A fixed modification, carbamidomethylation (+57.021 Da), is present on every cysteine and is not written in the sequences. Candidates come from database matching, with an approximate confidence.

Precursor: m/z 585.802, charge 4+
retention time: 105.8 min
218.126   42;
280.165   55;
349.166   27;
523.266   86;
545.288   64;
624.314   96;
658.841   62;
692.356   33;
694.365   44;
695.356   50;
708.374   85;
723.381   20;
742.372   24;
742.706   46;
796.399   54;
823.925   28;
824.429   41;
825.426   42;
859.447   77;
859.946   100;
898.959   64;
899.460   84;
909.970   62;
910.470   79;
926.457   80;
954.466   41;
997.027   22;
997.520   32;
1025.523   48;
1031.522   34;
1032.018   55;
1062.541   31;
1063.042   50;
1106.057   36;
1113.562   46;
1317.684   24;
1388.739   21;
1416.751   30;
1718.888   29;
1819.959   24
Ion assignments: 218.126: z2 +SK | 349.166: z3 +M | 545.288: z5 +VP | 692.356: z6 +F | 926.457: z8 +AY | 1025.523: z9 +V | 694.365: z12 2+ +KPH | 823.925: z15 2+ +TTG | 859.447: z16 2+ +A | 909.970: z17 2+ +T | 1031.522: z19 2+ +WG | 742.372: z20 3+ +Y | 280.165: c2 +VY | 523.266: c4 +WG | 624.314: c5 +T | 695.356: c6 +A | 796.399: c7 +T | 954.466: c9 +TG | 658.841: c12 2+ +KPH | 708.374: c13 2+ +V | 825.426: c15 2+ +AY | 898.959: c16 2+ +F | 997.027: c18 2+ +VP | 1062.541: c19 2+ +M | 1106.057: c20 2+ +S | 1388.739: z12+H | 1718.888: z16+H | 742.706: z20 3+ 13C | 824.429: z15 2+ 13C | 859.946: z16 2+ 13C | 899.460: c16 2+ 13C | 910.470: z17 2+ 13C | 1032.018: z19 2+ 13C | 1063.042: c19 2+ 13C
ID: VYWGTATTGKPHVAYFVPMSK (firm)
Modified residues: none; Formula: C111H162N26O28S; Calculated mass: 2339.1773 Da; Explained intensity: 91%; Backbone bonds with an ion: 14 of 20; From protein: Tyrosine--tRNA ligase, cytoplasmic (Yars1, Q91WQ3)

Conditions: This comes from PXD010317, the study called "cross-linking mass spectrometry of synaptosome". Material from Mus musculus was analysed. Cross-linking mass spectrometry with the MS-cleavable cross-linker DSSO was used to map protein-protein interactions and complex architecture in synaptosome and microsome fractions from mouse hippocampus and cerebellum. Each preparation was fractionated by strong cation exchange and the later, higher-charged fractions were analysed by LC-MS. Conditions of this sample: run type: fraction series; strain: C57BL/6; material: hippocampus; extract: synaptosome fraction; treatment: DSSO cross-linking; fraction: SCX fraction 18. Digestion enzyme: trypsin. Which instrument and fragmentation? LTQ Orbitrap Elite and ETD.